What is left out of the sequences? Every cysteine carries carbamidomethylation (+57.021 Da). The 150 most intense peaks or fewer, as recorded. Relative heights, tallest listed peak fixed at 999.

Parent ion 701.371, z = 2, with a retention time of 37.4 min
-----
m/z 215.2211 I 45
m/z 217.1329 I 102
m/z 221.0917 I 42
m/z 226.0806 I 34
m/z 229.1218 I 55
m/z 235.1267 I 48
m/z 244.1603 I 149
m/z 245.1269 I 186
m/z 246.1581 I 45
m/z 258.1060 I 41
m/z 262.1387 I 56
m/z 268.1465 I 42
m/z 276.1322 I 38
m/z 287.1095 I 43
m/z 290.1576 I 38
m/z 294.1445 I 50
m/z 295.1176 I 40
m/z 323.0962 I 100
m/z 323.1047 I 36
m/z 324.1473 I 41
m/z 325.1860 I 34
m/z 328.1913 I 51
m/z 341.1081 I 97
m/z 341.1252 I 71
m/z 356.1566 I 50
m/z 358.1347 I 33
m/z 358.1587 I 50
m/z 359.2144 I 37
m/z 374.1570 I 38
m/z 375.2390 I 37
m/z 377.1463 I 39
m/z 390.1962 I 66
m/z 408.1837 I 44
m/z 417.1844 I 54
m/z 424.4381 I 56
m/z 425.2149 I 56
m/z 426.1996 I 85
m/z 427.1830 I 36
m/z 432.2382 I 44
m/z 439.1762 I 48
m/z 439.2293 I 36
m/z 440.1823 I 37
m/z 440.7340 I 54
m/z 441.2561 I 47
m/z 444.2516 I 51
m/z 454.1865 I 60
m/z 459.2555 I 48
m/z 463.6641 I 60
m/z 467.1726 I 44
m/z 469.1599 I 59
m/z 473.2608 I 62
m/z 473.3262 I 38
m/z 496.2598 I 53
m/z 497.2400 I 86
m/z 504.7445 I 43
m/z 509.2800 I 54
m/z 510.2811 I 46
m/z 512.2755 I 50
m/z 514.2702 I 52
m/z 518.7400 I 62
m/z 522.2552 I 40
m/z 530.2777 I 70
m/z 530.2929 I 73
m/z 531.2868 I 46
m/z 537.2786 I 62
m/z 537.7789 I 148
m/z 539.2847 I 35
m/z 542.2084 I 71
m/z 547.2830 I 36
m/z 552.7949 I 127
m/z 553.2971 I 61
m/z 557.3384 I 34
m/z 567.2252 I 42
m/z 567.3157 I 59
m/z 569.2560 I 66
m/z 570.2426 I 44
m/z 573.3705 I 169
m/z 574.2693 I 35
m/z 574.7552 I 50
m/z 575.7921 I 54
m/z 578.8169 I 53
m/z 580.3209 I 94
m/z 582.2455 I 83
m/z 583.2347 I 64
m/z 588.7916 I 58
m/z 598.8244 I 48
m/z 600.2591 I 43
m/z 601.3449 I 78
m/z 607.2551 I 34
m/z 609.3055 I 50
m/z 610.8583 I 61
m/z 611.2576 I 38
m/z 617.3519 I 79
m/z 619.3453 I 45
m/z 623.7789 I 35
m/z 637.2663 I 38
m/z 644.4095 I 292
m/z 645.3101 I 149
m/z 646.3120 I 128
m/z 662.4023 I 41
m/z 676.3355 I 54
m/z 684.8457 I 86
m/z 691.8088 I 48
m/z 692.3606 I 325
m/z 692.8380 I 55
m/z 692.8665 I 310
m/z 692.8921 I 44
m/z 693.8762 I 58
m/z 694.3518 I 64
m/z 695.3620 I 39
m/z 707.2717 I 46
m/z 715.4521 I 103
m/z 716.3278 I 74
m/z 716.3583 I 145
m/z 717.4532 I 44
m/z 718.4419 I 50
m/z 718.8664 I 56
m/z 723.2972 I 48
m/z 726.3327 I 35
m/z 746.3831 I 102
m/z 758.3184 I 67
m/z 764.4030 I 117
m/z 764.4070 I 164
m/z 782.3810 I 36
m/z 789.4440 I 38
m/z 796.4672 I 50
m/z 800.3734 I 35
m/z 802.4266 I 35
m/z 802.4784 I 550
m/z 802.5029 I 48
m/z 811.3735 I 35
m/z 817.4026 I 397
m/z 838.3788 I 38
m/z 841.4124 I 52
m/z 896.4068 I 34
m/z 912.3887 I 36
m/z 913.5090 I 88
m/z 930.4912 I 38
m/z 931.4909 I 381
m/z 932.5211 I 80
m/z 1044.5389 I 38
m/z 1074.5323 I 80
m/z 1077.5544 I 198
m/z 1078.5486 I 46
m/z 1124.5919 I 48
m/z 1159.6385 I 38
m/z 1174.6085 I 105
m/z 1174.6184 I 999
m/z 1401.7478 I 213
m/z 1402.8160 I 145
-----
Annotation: 246.1581: y2 +AR; 573.3705: y5 +TIL; 644.4095: y6 +A; 715.4521: y7 +A; 802.4784: y8 +S; 1159.6385: y11 +DIE; 580.3209: y11(2+); 358.1347: b3 +QND; 600.2591: b5 +IE; 758.3184: b7 +SA; 913.5090: y9-H2O; 226.0806: b2-NH3; 341.1081: b3-NH3; 454.1865: b4-NH3; 582.2455: b5-H2O; 583.2347: b5-NH3; 811.3735: b8-H2O; 912.3887: b9-H2O; 692.3606: p-H2O(2+); 358.1587: int(DIE); 692.8665: p-H2O(2+)+i
Proposed sequence: QNDIESAATILAR
Confidence in the match: 99%
Alternatives: none close
Formula: C58H100N18O22
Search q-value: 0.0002
Source protein: Transcriptional regulator, GntR family (BruAb1_1703, Q57BG2)
Residues: 193-205
Measured neutral mass: 1400.727 Da

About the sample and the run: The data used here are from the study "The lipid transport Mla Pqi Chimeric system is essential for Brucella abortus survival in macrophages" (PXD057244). Species: Brucella abortus. Recorded for this sample: material: cell lysate; extract: Strep-tag affinity pull-down of MpcA (MagStrep XT beads). Proteolysis was carried out with trypsin. The data come from timsTOF Pro.